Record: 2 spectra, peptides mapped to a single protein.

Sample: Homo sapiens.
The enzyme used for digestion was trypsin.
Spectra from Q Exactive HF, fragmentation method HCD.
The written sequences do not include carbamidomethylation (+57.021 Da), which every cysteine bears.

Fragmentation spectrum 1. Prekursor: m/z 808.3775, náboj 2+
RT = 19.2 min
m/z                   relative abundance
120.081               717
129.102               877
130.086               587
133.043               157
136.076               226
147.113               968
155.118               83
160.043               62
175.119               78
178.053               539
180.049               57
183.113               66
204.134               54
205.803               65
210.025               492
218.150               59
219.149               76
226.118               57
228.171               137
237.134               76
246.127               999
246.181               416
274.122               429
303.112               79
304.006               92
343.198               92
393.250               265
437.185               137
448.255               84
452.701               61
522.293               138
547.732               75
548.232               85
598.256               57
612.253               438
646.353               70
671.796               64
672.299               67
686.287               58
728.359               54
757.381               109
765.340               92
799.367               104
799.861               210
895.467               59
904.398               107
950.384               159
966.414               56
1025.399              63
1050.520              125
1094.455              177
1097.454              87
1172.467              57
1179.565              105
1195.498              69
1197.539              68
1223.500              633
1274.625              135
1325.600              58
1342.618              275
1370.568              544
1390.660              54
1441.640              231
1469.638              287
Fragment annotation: 147.113 is y1; 246.181 is y2; 393.250 is y3; 522.293 is y4; 1050.520 is y8; 1179.565 is y9; 1342.618 is y10; 728.359 is y11^2+; 274.122 is b2; 437.185 is b3; 1094.455 is b8; 547.732 is b8^2+; 1223.500 is b9; 612.253 is b9^2+; 1370.568 is b10; 1469.638 is b11; 129.102 is y1-H2O; 130.086 is y1-NH3; 228.171 is y2-H2O; 1325.600 is y10-NH3; 133.043 is a1; 246.127 is a2; 1195.498 is a9; 1441.640 is a11; 799.367 is precursor-H2O^2+; 799.861 is precursor-NH3^2+; 120.081 is imm. F; 136.076 is imm. Y; 548.232 is b8^2+ M+1
Interpretation: CLYENREEEFVK (99%)

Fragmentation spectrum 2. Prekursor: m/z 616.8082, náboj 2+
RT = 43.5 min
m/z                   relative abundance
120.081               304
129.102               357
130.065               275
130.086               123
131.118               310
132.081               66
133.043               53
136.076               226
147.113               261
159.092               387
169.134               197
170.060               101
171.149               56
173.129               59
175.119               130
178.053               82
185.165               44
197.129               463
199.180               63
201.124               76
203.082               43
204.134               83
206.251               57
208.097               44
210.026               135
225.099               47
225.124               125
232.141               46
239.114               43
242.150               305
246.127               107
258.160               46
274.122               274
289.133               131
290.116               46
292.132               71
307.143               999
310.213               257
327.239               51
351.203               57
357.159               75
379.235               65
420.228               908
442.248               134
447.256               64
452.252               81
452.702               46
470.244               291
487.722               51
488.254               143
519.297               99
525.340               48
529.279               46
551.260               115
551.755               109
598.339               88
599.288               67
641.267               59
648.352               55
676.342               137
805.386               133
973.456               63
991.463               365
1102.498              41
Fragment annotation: 147.113 is y1; 204.134 is y2; 351.203 is y3; 452.252 is y4; 676.342 is y6; 805.386 is y7; 991.463 is y8; 242.150 is b2; 129.102 is y1-H2O; 130.086 is y1-NH3; 973.456 is y8-H2O; 487.722 is y8-NH3^2+; 1102.498 is y9-NH3; 551.260 is y9-H2O^2+; 551.755 is y9-NH3^2+; 225.124 is b2-NH3; 120.081 is imm. F; 159.092 is imm. W
Interpretation: LQWESHTFGK (99%)

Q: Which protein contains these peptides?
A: NACHT, LRR and PYD domains-containing protein 11 (NLRP11, P59045).

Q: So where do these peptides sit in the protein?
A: LQWESHTFGK (106-115), CLYENREEEFVK (548-559).

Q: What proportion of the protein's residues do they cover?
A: 2% coverage, from 22 of 1033 residues.